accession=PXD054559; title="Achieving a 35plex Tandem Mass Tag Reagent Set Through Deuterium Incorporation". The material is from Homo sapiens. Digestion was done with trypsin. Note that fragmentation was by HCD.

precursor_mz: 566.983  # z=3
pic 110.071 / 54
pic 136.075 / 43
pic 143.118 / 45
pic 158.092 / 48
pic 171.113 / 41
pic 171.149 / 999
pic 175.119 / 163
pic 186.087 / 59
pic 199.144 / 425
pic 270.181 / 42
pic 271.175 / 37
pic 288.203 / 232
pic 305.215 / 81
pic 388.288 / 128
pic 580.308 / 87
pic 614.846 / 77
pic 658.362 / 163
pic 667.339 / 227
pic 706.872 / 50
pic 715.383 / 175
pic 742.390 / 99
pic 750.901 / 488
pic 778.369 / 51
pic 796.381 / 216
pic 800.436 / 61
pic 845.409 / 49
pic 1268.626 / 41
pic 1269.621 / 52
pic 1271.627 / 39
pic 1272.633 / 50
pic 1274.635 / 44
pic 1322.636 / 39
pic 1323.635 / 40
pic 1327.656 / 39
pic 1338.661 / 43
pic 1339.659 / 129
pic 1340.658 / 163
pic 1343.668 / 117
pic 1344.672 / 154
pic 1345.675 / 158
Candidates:
1. VVANSK[TMTpro]ESYELR (confidence 99%)
Mods: a TMTpro tag on K6 | Molecular formula: C68[13C]7H124N18[15N]2O24 | Bond coverage: 10 of 11 | Species: Homo sapiens | Order not fixed by the main ion series: Y9-E10
Matched peaks:
Imm-Y 136.075
internal VA-28 143.118
y1-17 158.092
internal VA 171.113
a2 171.149
y1 175.119
internal AN 186.087
b2 199.144
b3 270.181
y2-17 271.175
y2 288.203
whole tag 305.215
y4 580.308
y7(2+) 614.846
y8(2+) 658.362
y5 667.339
y9-17(2+) 706.872
y9(2+) 715.383
y10-17(2+) 742.390
y10(2+) 750.901
y6-18 778.369
y6 796.381
y11(2+) 800.436